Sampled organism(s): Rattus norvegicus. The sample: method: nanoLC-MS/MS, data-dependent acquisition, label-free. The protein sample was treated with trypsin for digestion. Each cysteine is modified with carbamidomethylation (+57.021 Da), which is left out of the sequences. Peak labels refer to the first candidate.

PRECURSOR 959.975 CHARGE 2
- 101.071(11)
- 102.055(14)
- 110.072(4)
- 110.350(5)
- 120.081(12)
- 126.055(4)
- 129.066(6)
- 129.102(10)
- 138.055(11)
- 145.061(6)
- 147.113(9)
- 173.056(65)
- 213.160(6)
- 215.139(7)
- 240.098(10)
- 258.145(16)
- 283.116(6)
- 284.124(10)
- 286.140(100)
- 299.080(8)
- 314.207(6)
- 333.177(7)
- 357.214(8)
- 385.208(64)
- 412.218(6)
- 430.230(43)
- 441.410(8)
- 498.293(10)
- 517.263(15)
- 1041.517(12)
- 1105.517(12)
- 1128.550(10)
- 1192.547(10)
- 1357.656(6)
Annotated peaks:
m/z 147.113: y1
m/z 333.177: y3
m/z 430.230: y4
m/z 517.263: y5
m/z 1105.517: y11
m/z 1192.547: y12
m/z 173.056: b1
m/z 286.140: b2
m/z 385.208: b3
m/z 498.293: b4
m/z 129.102: y1-H2O
m/z 412.218: y4-H2O
m/z 1041.517: y11-CH4SO
m/z 1128.550: y12-CH4SO
m/z 1357.656: y14-CH4SO
m/z 145.061: a1
m/z 258.145: a2
m/z 357.214: a3
m/z 213.160: internal-IV
m/z 215.139: internal-LT
m/z 284.124: internal-PGE
m/z 314.207: internal-VLT
m/z 101.071: imm Q
m/z 102.055: imm E
Rank 1: (+43.01)-EIVLTQSPTTM(+15.99)AASPGEK
How sure: good, 90%
Other candidates: none found
Elemental formula: C80H135N21O31S
Monoisotopic mass: 1917.9354 Da
Intensity explained: 86%
Bonds covered: 10 of 17
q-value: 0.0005
Neutral mass: 1917.935 Da
Order taken from the database: T5-Q6, P8-A13, G16-E17